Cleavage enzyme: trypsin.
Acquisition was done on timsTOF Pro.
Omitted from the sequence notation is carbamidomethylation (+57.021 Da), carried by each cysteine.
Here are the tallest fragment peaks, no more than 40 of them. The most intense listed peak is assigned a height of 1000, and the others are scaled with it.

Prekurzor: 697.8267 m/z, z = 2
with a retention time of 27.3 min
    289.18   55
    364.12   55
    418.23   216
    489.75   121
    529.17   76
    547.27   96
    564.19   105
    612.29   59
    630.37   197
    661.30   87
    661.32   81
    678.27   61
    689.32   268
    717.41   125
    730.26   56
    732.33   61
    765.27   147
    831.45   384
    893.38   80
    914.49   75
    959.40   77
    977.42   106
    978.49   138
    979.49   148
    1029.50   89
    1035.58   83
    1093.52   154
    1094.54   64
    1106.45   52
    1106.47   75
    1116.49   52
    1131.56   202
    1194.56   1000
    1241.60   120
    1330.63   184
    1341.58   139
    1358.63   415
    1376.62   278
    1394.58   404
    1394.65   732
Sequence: AETDM[Oxidation]NSLVEAAK, probability 0.99
Modifications: oxidation on M5; Intensity explained: 58%; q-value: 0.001; Observed mass: 1393.639 Da; Residues the ladder does not order: A1-E2, L8-V9, A11-K13
Labelled peaks: 289.18 y3, 364.12 int TDM[Oxidation], 418.23 y4, 489.75 y9++, 547.27 y10++, 564.19 b5, 689.32 parent-NH3++, 717.41 y7, 765.27 b7, 831.45 y8, 914.49 y9-CH4SO, 977.42 b9, 978.49 y9, 979.49 y9 M+1, 1093.52 y10, 1106.47 b10, 1194.56 y11, 1394.65 parent